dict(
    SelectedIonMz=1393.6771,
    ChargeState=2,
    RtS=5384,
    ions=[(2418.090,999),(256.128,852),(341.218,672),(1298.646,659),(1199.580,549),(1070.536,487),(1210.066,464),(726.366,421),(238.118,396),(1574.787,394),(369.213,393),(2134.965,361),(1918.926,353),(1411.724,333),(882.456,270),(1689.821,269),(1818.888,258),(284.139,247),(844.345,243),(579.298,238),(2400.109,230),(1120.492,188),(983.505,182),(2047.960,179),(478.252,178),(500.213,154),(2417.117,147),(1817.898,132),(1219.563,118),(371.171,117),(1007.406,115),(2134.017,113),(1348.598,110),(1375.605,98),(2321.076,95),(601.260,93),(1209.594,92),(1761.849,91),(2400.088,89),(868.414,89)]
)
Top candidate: PSAIPWSETGADYIVESTGVFTTTEK (99%)
PTMs: none; Calculated monoisotopic mass: 2785.3334 Da; Precursor error: +2.2 ppm; Share of listed intensity explained: 73%; Bonds covered: 17 of 25; Precursor neutral mass: 2785.340 Da
Fragment ions: y4 at 478.252; y5 at 579.298; y6 at 726.366; y8 at 882.456; y9 at 983.505; y10 at 1070.536; y11 at 1199.580; y12 at 1298.646; y13 at 1411.724; y14 at 1574.787; y15 at 1689.821; y17 at 1817.898; y18 at 1918.926; y19 at 2047.960; y21 at 2321.076; b3 at 256.128; b4 at 369.213; b8 at 868.414; b13 at 1375.605; y22-H2O at 2400.109; b3-H2O at 238.118; a4 at 341.218; internal-PW at 284.139; internal-PWS at 371.171; internal-PWSE at 500.213; internal-PWSET at 601.260; y17 13C at 1818.888

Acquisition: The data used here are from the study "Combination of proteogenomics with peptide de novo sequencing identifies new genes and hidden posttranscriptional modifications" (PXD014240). Species sampled: Sordaria macrospora. Sample details: strain: R19027 (wild type); genotype: wild type; genome: PRJNA391581; material: mycelium; time: 7 days; medium: BMM liquid medium; method: trypsin digestion, pH 8. The enzyme used for digestion was trypsin.